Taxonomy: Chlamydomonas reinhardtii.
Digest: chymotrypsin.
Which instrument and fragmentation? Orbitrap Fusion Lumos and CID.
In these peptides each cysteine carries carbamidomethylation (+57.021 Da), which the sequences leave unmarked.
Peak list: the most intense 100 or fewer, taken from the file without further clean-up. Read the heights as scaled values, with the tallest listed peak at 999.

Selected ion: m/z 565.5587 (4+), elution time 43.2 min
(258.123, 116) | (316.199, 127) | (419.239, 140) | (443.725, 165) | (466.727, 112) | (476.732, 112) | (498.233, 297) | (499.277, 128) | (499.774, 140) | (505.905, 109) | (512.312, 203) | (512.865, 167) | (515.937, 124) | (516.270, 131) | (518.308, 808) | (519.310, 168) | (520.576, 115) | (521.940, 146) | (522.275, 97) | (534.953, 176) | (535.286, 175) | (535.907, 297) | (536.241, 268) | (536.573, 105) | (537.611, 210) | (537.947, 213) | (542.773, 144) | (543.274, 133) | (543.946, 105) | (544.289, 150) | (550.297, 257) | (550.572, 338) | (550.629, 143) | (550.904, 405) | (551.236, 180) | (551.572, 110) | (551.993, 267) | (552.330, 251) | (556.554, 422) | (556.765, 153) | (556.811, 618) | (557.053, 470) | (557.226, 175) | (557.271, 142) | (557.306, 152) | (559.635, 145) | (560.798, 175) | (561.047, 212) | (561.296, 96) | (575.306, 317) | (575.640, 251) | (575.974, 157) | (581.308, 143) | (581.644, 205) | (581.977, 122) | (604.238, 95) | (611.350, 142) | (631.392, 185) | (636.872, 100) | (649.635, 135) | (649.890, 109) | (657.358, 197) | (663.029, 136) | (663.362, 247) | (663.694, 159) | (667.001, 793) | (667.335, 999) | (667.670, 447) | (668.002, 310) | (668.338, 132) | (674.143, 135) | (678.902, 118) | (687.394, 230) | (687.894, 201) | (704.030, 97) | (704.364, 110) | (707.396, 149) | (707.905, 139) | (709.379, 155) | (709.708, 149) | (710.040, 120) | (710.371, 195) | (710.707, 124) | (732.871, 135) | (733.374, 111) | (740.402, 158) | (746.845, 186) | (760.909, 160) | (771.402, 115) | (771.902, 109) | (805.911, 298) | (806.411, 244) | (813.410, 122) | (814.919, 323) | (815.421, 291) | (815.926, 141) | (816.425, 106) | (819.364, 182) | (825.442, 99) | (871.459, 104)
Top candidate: SGKPLQQM(ox)TVKPETSLVRPF
Reliability: 99%
Formula: C100H167N27O30S
Calculated monoisotopic mass: 2258.2093 Da
Error: -1.6 ppm
Backbone bonds with an ion: 9 of 19
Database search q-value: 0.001
Species: Chlamydomonas reinhardtii
Neutral mass: 2258.206 Da
Termini: one end was not made by the enzyme
Order taken from the database: S1-K3, P4-Q6, V10-T14, R18-F20
What each peak is: y5 2+ (316.199), y3 (419.239), b8 2+ (443.725), y4 (518.308), y4 isotope (519.310), y14 3+ (550.297), y14 3+ isotope (550.629), b16 3+ (581.308), b16 3+ isotope (581.644), b16 3+ 2nd isotope (581.977), b6 (611.350), y5 (631.392), y11 2+ (636.872), y17 3+ (663.029), y17 3+ isotope (663.362), y17 3+ 2nd isotope (663.694), y12 2+ (687.394), y12 2+ isotope (687.894), y13 2+ (760.909), b14 2+ (771.402), b14 2+ isotope (771.902), b15-H2O 2+ (805.911), b15-H2O 2+ isotope (806.411), b15 2+ (814.919), b15 2+ isotope (815.421), b15 2+ 2nd isotope (815.926), b15 2+ 3rd isotope (816.425), b16 2+ (871.459)